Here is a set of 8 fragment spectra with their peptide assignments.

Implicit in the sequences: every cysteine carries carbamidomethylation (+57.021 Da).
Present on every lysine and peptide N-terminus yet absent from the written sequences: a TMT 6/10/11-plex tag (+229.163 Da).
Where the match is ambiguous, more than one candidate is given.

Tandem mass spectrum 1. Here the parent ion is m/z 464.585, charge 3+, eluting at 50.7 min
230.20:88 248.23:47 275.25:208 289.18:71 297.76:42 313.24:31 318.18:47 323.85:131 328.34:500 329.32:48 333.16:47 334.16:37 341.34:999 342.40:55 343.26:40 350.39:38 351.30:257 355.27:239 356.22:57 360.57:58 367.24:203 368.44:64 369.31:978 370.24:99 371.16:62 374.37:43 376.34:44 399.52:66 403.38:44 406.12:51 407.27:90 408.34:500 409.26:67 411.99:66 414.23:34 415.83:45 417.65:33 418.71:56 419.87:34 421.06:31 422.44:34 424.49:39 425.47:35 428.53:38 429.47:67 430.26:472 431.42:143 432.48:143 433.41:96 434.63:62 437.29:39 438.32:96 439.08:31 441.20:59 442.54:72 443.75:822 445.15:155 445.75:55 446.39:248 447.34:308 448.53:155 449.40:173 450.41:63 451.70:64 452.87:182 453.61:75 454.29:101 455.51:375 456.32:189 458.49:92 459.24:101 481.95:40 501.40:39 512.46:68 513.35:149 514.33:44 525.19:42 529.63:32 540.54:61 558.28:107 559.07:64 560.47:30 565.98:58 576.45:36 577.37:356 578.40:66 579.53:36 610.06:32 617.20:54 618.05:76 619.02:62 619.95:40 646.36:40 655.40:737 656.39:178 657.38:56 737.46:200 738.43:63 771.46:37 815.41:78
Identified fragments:
- y4, 430.26
- y6 +GA, 558.28
- y7 +P, 655.40
- y7^2, 328.34
- y8 +C, 815.41
- y8^2, 408.34
- y10^2 +PL, 513.35
- b1 +H, 367.24
- b3 +PL, 577.37
- b4 +C, 737.46
- b4^2, 369.31
- b6^2 or b2-H2O, 446.39
- b1 M+1, 368.44
- y4 M+1, 431.42
- b3 M+1, 578.40
- y7 M+1, 656.39
- b4 M+1, 738.43
ID: HPLCPGASPAR
P(correct): 99%
Modified residues: only the fixed ones

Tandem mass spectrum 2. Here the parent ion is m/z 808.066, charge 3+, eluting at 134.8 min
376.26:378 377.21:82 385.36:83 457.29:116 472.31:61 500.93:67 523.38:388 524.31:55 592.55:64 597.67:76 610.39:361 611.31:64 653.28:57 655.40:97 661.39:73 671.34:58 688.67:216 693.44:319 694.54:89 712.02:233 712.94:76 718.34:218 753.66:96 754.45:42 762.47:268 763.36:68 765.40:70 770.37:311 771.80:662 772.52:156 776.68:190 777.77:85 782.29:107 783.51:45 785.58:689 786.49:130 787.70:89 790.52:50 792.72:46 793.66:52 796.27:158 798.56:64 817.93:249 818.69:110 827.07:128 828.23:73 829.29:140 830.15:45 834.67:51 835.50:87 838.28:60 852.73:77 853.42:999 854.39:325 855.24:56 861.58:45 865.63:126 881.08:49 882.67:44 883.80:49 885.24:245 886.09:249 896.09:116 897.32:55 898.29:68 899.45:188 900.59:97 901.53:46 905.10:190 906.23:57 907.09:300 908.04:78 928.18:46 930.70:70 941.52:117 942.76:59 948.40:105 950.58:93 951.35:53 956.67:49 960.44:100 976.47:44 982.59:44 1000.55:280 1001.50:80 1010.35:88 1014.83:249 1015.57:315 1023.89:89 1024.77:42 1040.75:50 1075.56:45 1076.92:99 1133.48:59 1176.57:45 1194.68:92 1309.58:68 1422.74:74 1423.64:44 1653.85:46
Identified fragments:
- y1 +K, 376.26
- y2 +F, 523.38
- y3 +S, 610.39
- y4 +C, 770.37
- y5 +E, 899.45
- y6 +T, 1000.55
- y6^2, 500.93
- y9^2 +FDL, 688.67
- y11^2 +PP, 785.58
- y12^2 +C, 865.63
- b4, 693.44
- b5 +C, 853.42
- b8 +PPF, 1194.68
- b9 +D, 1309.58
- b9^2, 655.40
- b10 +L, 1422.74
- b10^2, 712.02
- b11^2 +T, 762.47
- b12^2 +E, 827.07
- b13^2 +C, 907.09
- b15^2 +SF, 1023.89
- b5-H2O, 835.50
- b8-H2O, 1176.57
- b11-H2O^2, 753.66
- b12-H2O^2, 817.93
- b14-H2O^2, 941.52
- b14^2 or b6, 950.58
- y1 M+1, 377.21
- y2 M+1, 524.31
- y3 M+1, 611.31
- b4 M+1, 694.54
- b5 M+1, 854.39
- y5 M+1, 900.59
- y6 M+1, 1001.50
- b10 M+1, 1423.64
ID: TQYACPPFDLTECSFK
P(correct): 99%
Modified residues: only the fixed ones

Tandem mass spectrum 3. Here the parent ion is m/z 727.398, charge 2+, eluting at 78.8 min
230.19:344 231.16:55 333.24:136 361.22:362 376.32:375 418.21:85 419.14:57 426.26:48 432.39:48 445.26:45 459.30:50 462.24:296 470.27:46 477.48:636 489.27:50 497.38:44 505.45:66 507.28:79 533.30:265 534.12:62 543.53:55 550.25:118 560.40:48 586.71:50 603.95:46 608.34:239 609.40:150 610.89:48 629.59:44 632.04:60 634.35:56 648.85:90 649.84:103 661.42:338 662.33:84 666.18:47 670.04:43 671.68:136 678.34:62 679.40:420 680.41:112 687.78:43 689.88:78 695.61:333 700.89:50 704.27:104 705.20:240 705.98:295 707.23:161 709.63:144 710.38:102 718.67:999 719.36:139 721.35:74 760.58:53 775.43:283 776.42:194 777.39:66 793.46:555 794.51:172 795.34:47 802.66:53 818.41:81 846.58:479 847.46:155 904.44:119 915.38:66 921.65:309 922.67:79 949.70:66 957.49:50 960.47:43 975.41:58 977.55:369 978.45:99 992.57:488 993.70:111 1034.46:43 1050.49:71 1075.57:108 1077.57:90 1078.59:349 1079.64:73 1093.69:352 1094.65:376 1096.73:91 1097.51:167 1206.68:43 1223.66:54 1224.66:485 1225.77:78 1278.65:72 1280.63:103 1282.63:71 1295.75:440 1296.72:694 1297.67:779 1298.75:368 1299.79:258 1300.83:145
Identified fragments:
- y1 +K, 376.32
- y2 +T, 477.48
- y3 +M, 608.34
- y4 +A, 679.40
- y5 +N, 793.46
- y6 +Q, 921.65
- y7 +A, 992.57
- y8 +T, 1093.69
- b1 +M, 361.22
- b2 +T, 462.24
- b3 +A, 533.30
- b4 +Q, 661.42
- b5 +N, 775.43
- b6 +A, 846.58
- b7 +M, 977.55
- b8 +T, 1078.59
- y2-H2O, 459.30
- y6-NH3, 904.44
- y8-H2O, 1075.57
- b7-NH3, 960.47
- a1, 333.24
- a3, 505.45
- p-H2O^2, 718.67
- b3 M+1, 534.12
- b4 M+1, 662.33
- y4 M+1, 680.41
- y5 M+1, 794.51
- b6 M+1, 847.46
- y6 M+1, 922.67
- b7 M+1, 978.45
- y7 M+1, 993.70
- b8 M+1, 1079.64
ID: MTAQNAMTK
P(correct): 99%
Modified residues: only the fixed ones

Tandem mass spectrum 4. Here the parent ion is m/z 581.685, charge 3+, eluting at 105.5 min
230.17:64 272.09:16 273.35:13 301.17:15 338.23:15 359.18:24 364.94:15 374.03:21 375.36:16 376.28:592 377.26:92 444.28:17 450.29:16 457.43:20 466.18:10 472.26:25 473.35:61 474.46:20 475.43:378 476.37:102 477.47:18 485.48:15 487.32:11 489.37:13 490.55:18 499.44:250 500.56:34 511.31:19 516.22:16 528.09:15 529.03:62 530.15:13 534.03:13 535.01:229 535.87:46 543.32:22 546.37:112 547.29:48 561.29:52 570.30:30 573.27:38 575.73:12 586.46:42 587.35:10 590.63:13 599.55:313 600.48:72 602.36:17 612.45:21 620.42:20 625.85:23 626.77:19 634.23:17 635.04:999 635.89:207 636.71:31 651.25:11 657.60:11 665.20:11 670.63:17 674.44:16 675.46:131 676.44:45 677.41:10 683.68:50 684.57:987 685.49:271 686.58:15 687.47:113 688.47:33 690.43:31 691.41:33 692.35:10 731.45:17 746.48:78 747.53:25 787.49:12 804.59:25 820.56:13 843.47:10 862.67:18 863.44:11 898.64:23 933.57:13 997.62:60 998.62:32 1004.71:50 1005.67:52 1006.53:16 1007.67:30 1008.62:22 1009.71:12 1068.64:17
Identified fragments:
- y1 +K, 376.28
- y2 +V, 475.43
- y3 +A, 546.37
- b1 +E, 359.18
- b2 +L, 472.26
- b9^2, 599.55
- b10^2 +A, 635.04
- b11^2 +V, 684.57
- y2-H2O, 457.43
- y8-H2O^2, 535.01
- b11-H2O^2, 675.46
- y1 M+1, 377.26
- y2 M+1, 476.37
- y3 M+1, 547.29
ID: ELQGVNVIDAVK
P(correct): 95%
Modified residues: only the fixed ones

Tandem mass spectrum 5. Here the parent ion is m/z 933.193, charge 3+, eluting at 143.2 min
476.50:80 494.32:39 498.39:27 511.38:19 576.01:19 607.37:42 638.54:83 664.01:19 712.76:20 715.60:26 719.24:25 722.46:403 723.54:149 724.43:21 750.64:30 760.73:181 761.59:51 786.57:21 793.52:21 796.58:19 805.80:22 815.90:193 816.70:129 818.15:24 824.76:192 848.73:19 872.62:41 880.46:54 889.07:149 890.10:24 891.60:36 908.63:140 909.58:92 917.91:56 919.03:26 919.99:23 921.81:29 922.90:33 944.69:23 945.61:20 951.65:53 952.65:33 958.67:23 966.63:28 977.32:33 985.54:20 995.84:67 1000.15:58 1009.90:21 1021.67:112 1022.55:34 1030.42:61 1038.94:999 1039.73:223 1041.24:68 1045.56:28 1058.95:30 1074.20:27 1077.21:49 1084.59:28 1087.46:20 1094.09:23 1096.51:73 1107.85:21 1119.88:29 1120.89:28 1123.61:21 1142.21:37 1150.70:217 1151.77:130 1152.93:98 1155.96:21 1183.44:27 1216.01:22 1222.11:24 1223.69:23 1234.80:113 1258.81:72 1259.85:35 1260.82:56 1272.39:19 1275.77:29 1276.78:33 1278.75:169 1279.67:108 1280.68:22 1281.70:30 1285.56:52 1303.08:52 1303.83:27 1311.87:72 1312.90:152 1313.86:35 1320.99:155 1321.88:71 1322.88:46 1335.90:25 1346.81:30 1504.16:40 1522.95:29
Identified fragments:
- y4, 498.39
- y8, 951.65
- y12^2, 638.54
- y14^2 +PF, 760.73
- y15^2 +Q, 824.76
- y16^2 +E, 889.07
- y18^2 +WL, 1038.94
- b2 +TY, 494.32
- b3 +L, 607.37
- b4 +D, 722.46
- b5 +W, 908.63
- b6 +L, 1021.67
- b7 +E, 1150.70
- b8 +Q, 1278.75
- b10 +PF, 1522.95
- y8^2 or b2-H2O, 476.50
- b4 M+1, 723.54
- b5 M+1, 909.58
- y8 M+1, 952.65
- b6 M+1, 1022.55
- b7 M+1, 1151.77
- b8 M+1, 1279.67
ID: TYLDWLEQPFPGAVPSLRPLLR
P(correct): 99%
Modified residues: only the fixed ones

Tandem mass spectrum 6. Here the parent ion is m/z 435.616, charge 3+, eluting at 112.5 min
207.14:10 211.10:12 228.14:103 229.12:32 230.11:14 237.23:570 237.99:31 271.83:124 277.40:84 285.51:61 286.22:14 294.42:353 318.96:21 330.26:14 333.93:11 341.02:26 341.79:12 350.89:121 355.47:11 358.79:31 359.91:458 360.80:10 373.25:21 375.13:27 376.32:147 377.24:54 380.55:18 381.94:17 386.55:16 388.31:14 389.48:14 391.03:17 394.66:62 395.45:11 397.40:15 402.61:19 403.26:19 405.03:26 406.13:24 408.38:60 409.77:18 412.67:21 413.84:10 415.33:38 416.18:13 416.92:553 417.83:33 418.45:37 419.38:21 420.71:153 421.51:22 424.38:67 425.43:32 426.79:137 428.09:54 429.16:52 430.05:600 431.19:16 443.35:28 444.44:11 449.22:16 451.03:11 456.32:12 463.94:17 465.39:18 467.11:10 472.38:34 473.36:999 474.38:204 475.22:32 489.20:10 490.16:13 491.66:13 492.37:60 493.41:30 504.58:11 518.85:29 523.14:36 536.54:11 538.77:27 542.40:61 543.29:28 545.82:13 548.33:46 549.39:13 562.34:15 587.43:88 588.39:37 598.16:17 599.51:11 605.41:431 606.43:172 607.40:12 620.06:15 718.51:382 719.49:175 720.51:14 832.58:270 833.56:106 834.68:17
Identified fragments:
- y1 +K, 376.32
- y2 +P, 473.36
- y2^2, 237.23
- y3 +N, 587.43
- y3^2, 294.42
- b2 +YV, 492.37
- b3 +L, 605.41
- b4 +L, 718.51
- b4^2, 359.91
- b5 +N, 832.58
- b5^2, 416.92
- y4^2 or b4-H2O^2, 350.89
- y1 M+1, 377.24
- y2 M+1, 474.38
- y3 M+1, 588.39
- b3 M+1, 606.43
- b4 M+1, 719.49
- b5 M+1, 833.56
ID: YVLLNPK
P(correct): 98%
Modified residues: only the fixed ones

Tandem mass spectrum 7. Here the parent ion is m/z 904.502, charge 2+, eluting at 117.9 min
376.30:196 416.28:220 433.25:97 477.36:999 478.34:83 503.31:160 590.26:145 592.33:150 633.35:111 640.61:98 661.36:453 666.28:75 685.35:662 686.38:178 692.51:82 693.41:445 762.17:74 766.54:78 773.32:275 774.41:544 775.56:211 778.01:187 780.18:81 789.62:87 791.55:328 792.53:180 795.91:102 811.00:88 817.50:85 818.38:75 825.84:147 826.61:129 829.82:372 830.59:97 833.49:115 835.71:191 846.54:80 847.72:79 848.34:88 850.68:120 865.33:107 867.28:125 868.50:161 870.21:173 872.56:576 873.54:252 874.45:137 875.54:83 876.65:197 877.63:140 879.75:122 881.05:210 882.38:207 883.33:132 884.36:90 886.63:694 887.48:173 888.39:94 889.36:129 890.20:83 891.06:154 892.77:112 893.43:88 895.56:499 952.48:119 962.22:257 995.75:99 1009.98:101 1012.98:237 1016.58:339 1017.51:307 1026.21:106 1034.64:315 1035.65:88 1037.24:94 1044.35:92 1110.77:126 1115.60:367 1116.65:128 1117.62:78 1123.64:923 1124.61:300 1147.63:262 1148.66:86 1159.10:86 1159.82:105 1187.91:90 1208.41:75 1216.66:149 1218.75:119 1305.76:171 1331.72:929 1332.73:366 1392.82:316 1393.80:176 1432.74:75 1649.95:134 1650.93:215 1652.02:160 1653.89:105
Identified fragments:
- y1 +K, 376.30
- y2 +T, 477.36
- y3 +D, 592.33
- y4 +T, 693.41
- y5 +V, 792.53
- y7 +QN, 1034.64
- y8 +I, 1147.63
- y9 +A, 1218.75
- y10 +S, 1305.76
- y11 +S, 1392.82
- b1 +W, 416.28
- b2 +S, 503.31
- b3 +S, 590.26
- b4 +A, 661.36
- b5 +I, 774.41
- b7 +QN, 1016.58
- b8 +V, 1115.60
- b9 +T, 1216.66
- b10 +D, 1331.72
- b11 +T, 1432.74
- a4, 633.35
- p-H2O^2, 895.56
- y2 M+1, 478.34
- b5 M+1, 775.56
- y7 M+1, 1035.65
- b8 M+1, 1116.65
- y8 M+1, 1148.66
- b10 M+1, 1332.73
- y11 M+1, 1393.80
ID: WSSAIQNVTDTK
P(correct): 99%
Modified residues: only the fixed ones

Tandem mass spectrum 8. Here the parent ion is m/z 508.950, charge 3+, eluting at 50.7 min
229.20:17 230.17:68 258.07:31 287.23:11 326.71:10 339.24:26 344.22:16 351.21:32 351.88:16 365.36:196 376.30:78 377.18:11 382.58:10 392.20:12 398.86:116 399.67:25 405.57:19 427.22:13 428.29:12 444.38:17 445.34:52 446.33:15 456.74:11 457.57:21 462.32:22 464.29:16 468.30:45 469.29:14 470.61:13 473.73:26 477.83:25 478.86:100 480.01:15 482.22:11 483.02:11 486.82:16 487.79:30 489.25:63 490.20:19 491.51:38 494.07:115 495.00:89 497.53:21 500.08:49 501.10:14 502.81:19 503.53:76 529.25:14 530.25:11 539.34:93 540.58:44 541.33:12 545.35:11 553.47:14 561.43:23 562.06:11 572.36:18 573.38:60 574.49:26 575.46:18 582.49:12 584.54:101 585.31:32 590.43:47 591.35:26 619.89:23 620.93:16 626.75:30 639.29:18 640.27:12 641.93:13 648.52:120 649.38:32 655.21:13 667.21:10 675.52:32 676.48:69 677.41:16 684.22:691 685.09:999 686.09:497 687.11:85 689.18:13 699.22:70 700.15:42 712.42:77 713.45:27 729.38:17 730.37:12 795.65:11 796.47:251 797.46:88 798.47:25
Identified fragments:
- y1 +K, 376.30
- y2 +Y, 539.34
- y4 +PC, 796.47
- y4^2, 398.86
- y8^2, 619.89
- b3 +GGT, 445.34
- b4 +Q, 573.38
- b5^2 +R, 365.36
- b7^2 +PC, 494.07
- y1 M+1, 377.18
- b3 M+1, 446.33
- b4 M+1, 574.49
- y4 M+1, 797.46
ID: GGTQRPCYK
P(correct): 99%
Modified residues: only the fixed ones

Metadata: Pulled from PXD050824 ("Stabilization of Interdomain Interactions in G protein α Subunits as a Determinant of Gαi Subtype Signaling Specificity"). This one is from Homo sapiens. Proteolysis was carried out with trypsin. Instrument and fragmentation method: Orbitrap Fusion, CID. Fragment m/z values are accurate only to about 0.5.